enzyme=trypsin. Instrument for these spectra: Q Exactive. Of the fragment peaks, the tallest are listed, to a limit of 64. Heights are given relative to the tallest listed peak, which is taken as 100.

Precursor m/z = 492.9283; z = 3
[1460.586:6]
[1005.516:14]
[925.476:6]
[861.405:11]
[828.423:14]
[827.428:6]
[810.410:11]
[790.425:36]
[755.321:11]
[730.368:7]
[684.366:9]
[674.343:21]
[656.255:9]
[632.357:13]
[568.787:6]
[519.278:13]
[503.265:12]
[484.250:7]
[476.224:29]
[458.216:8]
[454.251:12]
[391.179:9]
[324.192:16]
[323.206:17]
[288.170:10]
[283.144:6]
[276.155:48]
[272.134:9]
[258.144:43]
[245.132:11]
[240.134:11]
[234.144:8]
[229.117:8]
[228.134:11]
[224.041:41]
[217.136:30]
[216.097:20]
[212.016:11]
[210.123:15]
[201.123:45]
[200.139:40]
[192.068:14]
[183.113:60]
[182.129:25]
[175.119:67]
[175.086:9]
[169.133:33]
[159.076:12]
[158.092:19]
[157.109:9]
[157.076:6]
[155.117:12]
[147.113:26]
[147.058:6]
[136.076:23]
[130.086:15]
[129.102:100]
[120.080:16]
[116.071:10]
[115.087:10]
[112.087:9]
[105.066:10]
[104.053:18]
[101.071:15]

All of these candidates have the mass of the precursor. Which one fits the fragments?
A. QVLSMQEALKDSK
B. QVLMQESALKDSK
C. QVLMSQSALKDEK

C fits best. The number of matched b and y ions is 6 for A, 7 for B and 10 for C.

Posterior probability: 0.99
Fragment annotation: 101.071 (a1), 104.053 (imm. M), 129.102 (y1-H2O), 130.086 (y1-NH3), 147.113 (y1), 200.139 (a2), 210.123 (b2-H2O), 228.134 (b2), 258.144 (y2-H2O), 276.155 (y2), 323.206 (b3-H2O), 324.192 (b3-NH3), 391.179 (y3), 454.251 (b4-H2O), 503.265 (y9++), 519.278 (y4), 568.787 (y10++), 632.357 (y5), 790.425 (y7), 1005.516 (y9)